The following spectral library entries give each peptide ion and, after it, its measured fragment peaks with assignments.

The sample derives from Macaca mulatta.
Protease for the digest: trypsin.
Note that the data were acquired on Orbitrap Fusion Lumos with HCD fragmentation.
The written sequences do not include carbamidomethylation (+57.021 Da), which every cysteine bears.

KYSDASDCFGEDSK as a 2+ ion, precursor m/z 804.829
134.008 89, 138.055 559, 160.725 102, 168.066 136, 175.120 145,
178.212 999, 186.076 188, 204.086 219, 234.145 391 (y2), 247.142 139,
272.867 120, 292.168 184 (b2), 407.201 135, 530.707 140, 535.243 165 (y5),
737.236 234, 746.747 166, 767.310 173 (b7), 783.682 175, 790.434 181,
842.333 209 (y7), 932.277 183, 1017.101 210, 1044.397 268 (y9), 1060.542 171,
1115.417 254 (y10), 1299.450 188, 1317.493 527 (y12), 1375.513 190 (b12), 1405.086 151,
1480.552 278 (y13)
Confidence in the match: 99%

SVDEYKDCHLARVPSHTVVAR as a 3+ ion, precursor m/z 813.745
159.099 72, 159.113 943 (a2), 168.066 50, 174.543 46, 175.119 204 (y1),
176.644 40, 178.198 54, 178.216 700, 187.108 256 (b2), 204.086 91,
211.641 45, 217.081 46 (internal DE-CO), 245.077 246 (internal DE), 277.154 52, 278.231 46,
292.167 99 (internal YK), 295.408 49, 302.135 364 (b3), 332.891 46, 403.182 82 (a4),
408.142 72 (internal DEY), 431.178 201 (b4), 433.748 67 (y8²⁺), 498.901 53, 499.635 49,
561.326 135 (y10²⁺), 566.253 109, 596.853 190 (y11²⁺), 653.391 168 (y12²⁺), 666.649 60,
670.359 232, 670.691 334, 707.366 139, 708.030 86, 713.370 152 (y18³⁺),
714.039 171, 721.927 251 (y13²⁺), 737.838 130 (b12²⁺), 738.350 120, 746.043 119,
751.713 505 (y19³⁺), 751.859 64, 751.886 74, 753.327 119, 769.421 83 (y7),
783.412 81, 785.074 132, 787.372 105 (b13²⁺), 793.418 76 (y14-NH3²⁺), 801.938 782 (y14²⁺),
807.397 96, 807.742 284 (prec-H2O³⁺), 837.366 128 (b7), 838.384 62, 859.451 934 (y15²⁺),
866.487 572 (y8), 914.976 60 (y16-NH3²⁺), 923.498 874 (y16²⁺), 965.542 112 (y9), 997.027 86,
1005.029 807 (y17²⁺), 1061.054 97 (y18-NH3²⁺), 1061.539 98, 1069.547 314 (y18²⁺), 1118.557 196 (y19-NH3²⁺),
1127.066 999 (y19²⁺)
Confidence in the match: 99%

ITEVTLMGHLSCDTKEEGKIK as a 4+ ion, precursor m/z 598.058
159.113 65, 168.070 51, 169.134 95, 173.129 76 (internal VT-CO), 175.120 76,
178.213 460, 181.680 54, 183.114 127 (internal VT-H2O), 187.107 68, 187.145 999 (a2),
195.089 62 (internal GH), 197.129 253 (b2-H2O), 200.140 275, 201.124 489 (internal VT), 203.104 359 (internal TE-CO),
209.104 177, 211.108 97 (internal EV-H2O), 215.140 677 (b2), 228.137 61, 229.120 155 (internal EV),
231.099 779 (internal TE), 233.166 200, 258.143 60, 260.198 138 (y2), 261.160 106,
294.182 112, 308.173 65 (internal GHL), 312.158 195 (internal TEV-H2O), 326.130 79 (internal MGH), 326.173 193 (b3-H2O),
330.170 177 (internal TEV), 344.185 72 (b3), 351.533 74, 353.596 65, 412.224 243,
425.244 92 (b4-H2O), 445.319 132 (y4), 452.255 133, 458.278 73, 461.280 65,
466.779 460 (y8²⁺), 470.269 61, 526.292 106 (b5-H2O), 532.273 103, 544.300 66 (b5),
570.261 136, 578.289 188 (y15³⁺), 579.274 117, 580.342 120, 583.780 99,
587.539 93, 587.784 161, 589.814 142, 615.982 121 (y16³⁺), 616.319 166 (y16³⁺ 13C),
628.318 99, 631.816 195, 643.661 81, 647.822 143 (y11²⁺), 649.668 438 (y17³⁺),
677.349 90, 682.691 468 (y18³⁺), 703.402 205 (y6), 704.377 136 (y12²⁺), 710.692 224 (b19³⁺),
711.030 351 (b19³⁺ 13C), 713.691 108, 719.702 386, 721.383 140, 725.706 259 (y19³⁺),
728.357 136, 740.372 131, 751.384 86, 753.391 171, 753.714 165,
759.388 498 (y20³⁺), 762.720 195, 772.901 244 (y13²⁺), 773.397 255 (y13²⁺ 13C), 792.406 113 (y14-H2O²⁺),
793.875 127, 801.409 743 (y14²⁺), 805.397 116, 844.411 115, 855.424 127,
866.932 699 (y15²⁺), 923.477 521 (y16²⁺), 965.470 94 (y17-NH3²⁺), 974.000 925 (y17²⁺), 1015.505 165,
1023.533 505 (y18²⁺), 1294.639 168 (y11), 1344.612 110, 1407.745 108 (y12)
Confidence in the match: 99%

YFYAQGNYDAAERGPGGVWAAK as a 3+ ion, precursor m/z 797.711
159.091 126 (W immonium), 178.211 340, 200.102 51 (internal AQ), 200.139 52 (y2-H2O), 207.113 92 (internal YA-CO),
218.150 148 (y2), 235.107 98 (internal YA), 283.108 25, 283.144 999 (a2), 289.188 138 (y3),
311.140 667 (b2), 363.168 66 (internal YAQ), 382.178 43 (internal FYA), 429.181 52, 474.203 160 (b3),
475.268 127 (y4), 545.238 56 (b4), 599.823 62 (y12²⁺), 632.228 45, 635.334 101 (y13²⁺),
692.858 61 (y14²⁺), 724.339 36, 774.382 84 (y15²⁺), 806.374 42, 828.409 56,
831.410 85 (y16²⁺), 843.471 40, 850.401 36, 851.904 61, 859.916 518 (y17²⁺),
906.922 40, 910.443 45, 914.950 63 (y18-H2O²⁺), 915.431 249 (y18-NH3²⁺), 923.943 188 (y18²⁺),
942.441 44, 943.430 48, 950.965 42 (y19-NH3²⁺), 951.966 43, 959.466 419 (y19²⁺),
960.954 49, 1032.969 48, 1033.489 47, 1040.997 313 (y20²⁺), 1041.222 38,
1041.268 49, 1041.499 466 (y20²⁺ 13C), 1115.543 47, 1128.601 58, 1198.625 49 (y12),
1244.559 63, 1245.596 44, 1269.666 93 (y13), 1384.706 53 (y14), 1385.676 58,
1547.731 45 (y15), 1700.750 56, 1718.816 43 (y17), 1760.848 50
Confidence in the match: 99%

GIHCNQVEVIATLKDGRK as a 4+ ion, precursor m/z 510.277
159.126 75, 167.714 79, 178.212 527, 183.113 124, 201.124 182 (internal VE-CO),
229.118 165 (internal VE), 264.101 94, 300.141 236, 329.868 98, 347.141 241 (b6-NH3²⁺),
360.237 204 (y3), 374.168 237, 375.881 133, 382.679 356, 391.194 163,
393.889 179, 444.769 247 (y8²⁺), 445.259 101, 469.865 258, 475.265 115 (y4),
487.877 335, 490.206 142, 501.309 441 (y9²⁺), 501.819 106, 550.847 356 (y10²⁺),
582.249 141 (b5), 599.261 115, 603.357 172 (y5), 606.359 310 (y11-H2O²⁺), 615.367 999 (y11²⁺),
665.403 187, 710.304 417 (b6), 716.442 139 (y6), 809.384 119 (b7), 817.494 249 (y7),
820.207 102, 888.528 191 (y8), 1368.705 103
Confidence in the match: 99%